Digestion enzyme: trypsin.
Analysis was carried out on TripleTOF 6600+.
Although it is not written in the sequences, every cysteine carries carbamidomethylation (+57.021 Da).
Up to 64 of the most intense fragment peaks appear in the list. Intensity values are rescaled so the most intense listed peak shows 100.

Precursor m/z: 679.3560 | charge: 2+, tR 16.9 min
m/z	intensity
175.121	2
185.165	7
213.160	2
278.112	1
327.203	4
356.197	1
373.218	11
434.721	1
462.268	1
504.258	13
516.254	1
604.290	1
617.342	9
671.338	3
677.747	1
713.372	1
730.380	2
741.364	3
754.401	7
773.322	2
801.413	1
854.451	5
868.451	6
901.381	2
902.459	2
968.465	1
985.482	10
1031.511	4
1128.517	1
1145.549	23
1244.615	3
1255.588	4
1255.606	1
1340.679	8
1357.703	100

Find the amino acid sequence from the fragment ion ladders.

The precursor at m/z 679.3560 with charge 2+ has a neutral mass of 1356.697 Da.

The y series goes from the C-terminus, and its starting value is water plus a proton (19.018):
y1 175.121: +156.103 = R
y3 373.218: +198.097 = a gap (could be P + T, in either order)
y4 504.258: +131.040 = M
y5 617.342: +113.084 = L/I
y6 754.401: +137.059 = H
y7 868.451: +114.050 = N
y8 1031.511: +163.060 = Y
y9 1145.549: +114.038 = N
y10 1244.615: +99.066 = V
Delta (MH+ - last y): 113.09 = L/I

b-ion ladder, read starting at the N-terminus, from a single proton (1.007):
b2 213.160: +212.153 = a gap (could be L/I + V, in either order)
b3 327.203: +114.043 = N
b ion 741.364: +414.161 = an unassigned stretch
b ion 854.451: +113.087 = L/I
b ion 985.482: +131.031 = M
Step from the final b ion to the whole peptide (MH+ - H2O): 354.21 = an unassigned stretch

From these steps alone: LVNYNHLM(198.097 Da)R. Mass does not tell L from I, so L stands for either.

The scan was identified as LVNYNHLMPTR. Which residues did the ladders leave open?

198.097 Da is PT, whose residues add up to 198.100.
Its calculated mass is 1356.697 Da, and the precursor gives 1356.697.

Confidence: 0.95
Peak assignments: y(1) (175.121) | a(2) (185.165) | b(2) (213.160) | internal NY (278.112) | b(3) (327.203) | y(3)-NH3 (356.197) | y(3) (373.218) | y(7)++ (434.721) | y(4) (504.258) | y(8)++ (516.254) | y(5) (617.342) | a(6) (713.372) | b(6) (741.364) | y(6) (754.401) | b(7) (854.451) | y(7) (868.451) | b(8)-NH3 (968.465) | b(8) (985.482) | y(8) (1031.511) | y(9)-NH3 (1128.517) | y(9) (1145.549) | y(10) (1244.615) | p (1357.703)